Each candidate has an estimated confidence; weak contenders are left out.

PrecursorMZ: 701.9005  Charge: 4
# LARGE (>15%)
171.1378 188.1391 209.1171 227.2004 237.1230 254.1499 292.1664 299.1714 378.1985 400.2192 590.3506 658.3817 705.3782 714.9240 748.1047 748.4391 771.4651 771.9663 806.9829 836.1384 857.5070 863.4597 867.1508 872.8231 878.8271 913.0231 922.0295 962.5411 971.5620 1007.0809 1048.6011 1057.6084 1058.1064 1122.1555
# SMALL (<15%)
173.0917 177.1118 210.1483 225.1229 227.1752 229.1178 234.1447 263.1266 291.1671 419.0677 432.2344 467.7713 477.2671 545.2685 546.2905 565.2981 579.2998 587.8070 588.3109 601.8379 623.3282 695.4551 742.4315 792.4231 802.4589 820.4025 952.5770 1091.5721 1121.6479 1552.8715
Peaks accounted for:
TA internal 173.0917
IL internal 227.1752
VE internal 229.1178
y2+ 234.1447
y3+ 291.1671
YK internal 292.1664
b2+ 299.1714
y4+ 378.1985
b3+ 400.2192
b7++ 432.2344
y5+ 477.2671
b4-H2O+ 545.2685
b9++ 546.2905
b10-H2O++ 587.8070
b10-H2O++ 13C 588.3109
y6+ 590.3506
y11++ 601.8379
b11-H2O++ 623.3282
y12++ 658.3817
y7+ 705.3782
y13++ 714.9240
y21+++ 748.1047
y21+++ 13C 748.4391
y14++ 771.4651
y14++ 13C 771.9663
b6+ 792.4231
y22+++ 802.4589
y15++ 806.9829
y8+ 820.4025
y23+++ 836.1384
y16++ 857.5070
b7+ 863.4597
y24+++ 878.8271
y17-H2O++ 913.0231
y17++ 922.0295
y18++ 971.5620
y19++ 1007.0809
y20-H2O++ 1048.6011
y20++ 1057.6084
y20++ 13C 1058.1064
b9+ 1091.5721
y21++ 1121.6479
y21++ 13C 1122.1555
Proposed sequence: [+57.0215]-LQTYKTAVETAILLLRIDDIVSGSK [80%]; else anything else [20%]
Observed mass: 2803.573 Da

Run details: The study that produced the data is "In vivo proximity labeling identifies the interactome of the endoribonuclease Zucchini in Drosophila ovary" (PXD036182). Biological source: Drosophila melanogaster. Sample conditions: material: ovary; extract: streptavidin-enriched biotinylated peptides. The digesting enzyme was trypsin. Data were collected with HCD fragmentation on Orbitrap Eclipse.